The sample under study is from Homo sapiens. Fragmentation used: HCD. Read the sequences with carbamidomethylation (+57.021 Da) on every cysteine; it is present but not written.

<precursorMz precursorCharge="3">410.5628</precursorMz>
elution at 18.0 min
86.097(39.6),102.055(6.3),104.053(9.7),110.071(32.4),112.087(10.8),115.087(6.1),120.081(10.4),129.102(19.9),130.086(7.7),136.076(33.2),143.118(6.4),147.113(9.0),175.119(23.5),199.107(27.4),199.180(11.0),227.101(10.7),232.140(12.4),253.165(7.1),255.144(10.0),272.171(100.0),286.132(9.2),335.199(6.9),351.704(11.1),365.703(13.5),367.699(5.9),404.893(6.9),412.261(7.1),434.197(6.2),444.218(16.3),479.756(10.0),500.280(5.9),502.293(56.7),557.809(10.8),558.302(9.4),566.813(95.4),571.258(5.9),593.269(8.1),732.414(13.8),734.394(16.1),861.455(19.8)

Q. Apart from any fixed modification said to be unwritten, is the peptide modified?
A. None.

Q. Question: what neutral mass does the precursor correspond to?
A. 1228.667 Da = 3 × (m/z − 1.00728).

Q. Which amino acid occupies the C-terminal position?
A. That is arginine (R).

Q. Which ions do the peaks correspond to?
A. {"86.097": "L/I immonium", "102.055": "E immonium", "110.071": "H immonium", "112.087": "R-NH3 immonium", "175.119": "y1", "199.107": "a2", "227.101": "b2", "255.144": "y2-NH3", "272.171": "y2", "335.199": "y8+++", "365.703": "b6++", "367.699": "y6++", "479.756": "b8++", "500.280": "y4", "502.293": "y8++", "557.809": "y9-H2O++", "558.302": "y9-NH3++", "566.813": "y9++", "734.394": "y6"}

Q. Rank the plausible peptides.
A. PELRPHVEPR (almost certain)